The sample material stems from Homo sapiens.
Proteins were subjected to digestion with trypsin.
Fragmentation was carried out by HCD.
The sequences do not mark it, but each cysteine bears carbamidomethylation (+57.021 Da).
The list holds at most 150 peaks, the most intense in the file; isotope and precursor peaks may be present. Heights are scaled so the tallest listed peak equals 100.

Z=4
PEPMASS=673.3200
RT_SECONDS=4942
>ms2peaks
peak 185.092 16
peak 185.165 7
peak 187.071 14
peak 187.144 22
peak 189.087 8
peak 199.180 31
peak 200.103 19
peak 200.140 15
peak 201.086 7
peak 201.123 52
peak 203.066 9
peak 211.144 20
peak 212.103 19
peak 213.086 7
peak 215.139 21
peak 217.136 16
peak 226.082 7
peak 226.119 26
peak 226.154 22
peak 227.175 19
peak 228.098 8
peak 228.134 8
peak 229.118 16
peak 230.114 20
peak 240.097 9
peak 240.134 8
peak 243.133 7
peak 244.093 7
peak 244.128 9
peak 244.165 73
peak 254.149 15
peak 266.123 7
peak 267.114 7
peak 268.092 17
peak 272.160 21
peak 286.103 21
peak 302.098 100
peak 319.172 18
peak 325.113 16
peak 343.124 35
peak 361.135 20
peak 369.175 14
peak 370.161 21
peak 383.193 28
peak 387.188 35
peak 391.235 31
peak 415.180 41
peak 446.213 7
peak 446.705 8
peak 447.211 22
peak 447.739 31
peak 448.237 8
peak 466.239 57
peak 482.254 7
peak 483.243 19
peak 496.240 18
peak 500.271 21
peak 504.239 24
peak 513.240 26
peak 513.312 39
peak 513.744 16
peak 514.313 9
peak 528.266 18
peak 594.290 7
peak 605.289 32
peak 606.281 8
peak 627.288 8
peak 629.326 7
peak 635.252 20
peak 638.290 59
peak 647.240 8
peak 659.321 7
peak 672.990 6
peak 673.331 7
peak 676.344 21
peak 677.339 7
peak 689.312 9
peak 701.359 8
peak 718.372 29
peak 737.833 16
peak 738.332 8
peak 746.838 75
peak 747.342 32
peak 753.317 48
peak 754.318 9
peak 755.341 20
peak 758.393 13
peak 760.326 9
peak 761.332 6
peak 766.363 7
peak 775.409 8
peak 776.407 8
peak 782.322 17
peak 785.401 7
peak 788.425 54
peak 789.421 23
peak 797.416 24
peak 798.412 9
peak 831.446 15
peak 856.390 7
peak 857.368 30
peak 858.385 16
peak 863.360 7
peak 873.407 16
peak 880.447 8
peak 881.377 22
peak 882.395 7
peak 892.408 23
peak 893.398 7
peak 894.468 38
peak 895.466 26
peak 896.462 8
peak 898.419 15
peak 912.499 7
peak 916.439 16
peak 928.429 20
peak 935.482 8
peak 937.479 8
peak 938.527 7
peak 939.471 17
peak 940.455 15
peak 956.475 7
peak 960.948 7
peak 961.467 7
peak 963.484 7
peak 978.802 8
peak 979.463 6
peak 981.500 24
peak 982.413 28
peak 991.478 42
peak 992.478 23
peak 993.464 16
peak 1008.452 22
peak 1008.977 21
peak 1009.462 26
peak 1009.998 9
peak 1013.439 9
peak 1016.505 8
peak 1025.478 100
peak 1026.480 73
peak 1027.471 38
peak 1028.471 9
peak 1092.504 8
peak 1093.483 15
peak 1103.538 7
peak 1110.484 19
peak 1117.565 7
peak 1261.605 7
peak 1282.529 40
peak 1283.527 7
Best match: DSTGIVTPSGTFHQ(deam)HVPAGYMDFPK (favoured) or DSTGIVTPSGTFHQHVPAGYMDFPK as its M+1 isotope (outside chance)
The extra dalton could be deamidation or an isotope peak.
Protein: Ankyrin repeat domain-containing protein 17 (ANKRD17, O75179)
Taxon: Homo sapiens
Identified fragments (top candidate):
- b2+, 203.066
- int PAG, 226.119
- y2-H2O+, 226.154
- y2+, 244.165
- int TGI-H2O, 254.149
- int TGI, 272.160
- b3-H2O+, 286.103
- b4-H2O+, 343.124
- b4+, 361.135
- y3+, 391.235
- y9-H2O++, 504.239
- y9++, 513.240
- y9++ isotope, 513.744
- int PSGTFH, 627.288
- int PAGYMD, 635.252
- y13-H2O++, 755.341
- b17-NH3++, 873.407
- y8+, 928.429
- y9-NH3+, 1008.452
- y18++, 1008.977
- y9-NH3+ isotope, 1009.462
- b11+, 1016.505
- y9+, 1025.478
- y9+ isotope, 1026.480
- b20++, 1027.471
- y11+, 1261.605